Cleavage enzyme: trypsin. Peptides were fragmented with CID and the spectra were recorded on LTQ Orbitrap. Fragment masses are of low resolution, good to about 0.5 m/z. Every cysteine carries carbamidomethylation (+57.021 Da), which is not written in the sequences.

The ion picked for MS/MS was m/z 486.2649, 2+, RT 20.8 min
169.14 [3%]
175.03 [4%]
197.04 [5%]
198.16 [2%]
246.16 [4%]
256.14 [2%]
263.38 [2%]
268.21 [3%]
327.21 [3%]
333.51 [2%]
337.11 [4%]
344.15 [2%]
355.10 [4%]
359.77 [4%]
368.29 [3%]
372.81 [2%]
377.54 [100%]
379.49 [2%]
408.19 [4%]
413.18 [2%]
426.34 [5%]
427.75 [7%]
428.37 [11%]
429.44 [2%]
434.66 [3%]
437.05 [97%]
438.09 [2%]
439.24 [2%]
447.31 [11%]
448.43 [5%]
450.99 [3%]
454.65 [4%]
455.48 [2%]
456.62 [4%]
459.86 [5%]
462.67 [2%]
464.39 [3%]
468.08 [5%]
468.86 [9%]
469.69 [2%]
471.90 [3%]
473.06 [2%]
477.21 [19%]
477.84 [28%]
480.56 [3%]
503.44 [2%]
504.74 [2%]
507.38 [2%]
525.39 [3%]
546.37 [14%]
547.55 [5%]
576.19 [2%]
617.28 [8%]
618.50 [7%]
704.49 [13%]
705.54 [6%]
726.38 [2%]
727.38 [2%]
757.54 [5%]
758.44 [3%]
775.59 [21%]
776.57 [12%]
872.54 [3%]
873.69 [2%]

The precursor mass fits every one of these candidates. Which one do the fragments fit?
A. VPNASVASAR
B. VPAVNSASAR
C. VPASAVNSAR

C, i.e. VPASAVNSAR. For the b and y ions, the match counts are 10 for A, 10 for B and 16 for C.

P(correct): 0.99
Interpreted peaks: y9++ (437.05) | y8 (775.59) | precursor-H2O++ (477.21) | y5 (546.37) | y7 (704.49) | y8 iso1 (776.57) | y4 (447.31) | y6 (617.28) | y7 iso1 (705.54) | b5 (426.34) | y8-H2O (757.54) | y5 iso1 (547.55) | y2 (246.16) | b4-H2O (337.11) | y9 (872.54) | b3 (268.21) | b6 (525.39) | a4 (327.21) | a2 (169.14) | b6-H2O (507.38) | b8 (726.38) | y9 iso1 (873.69)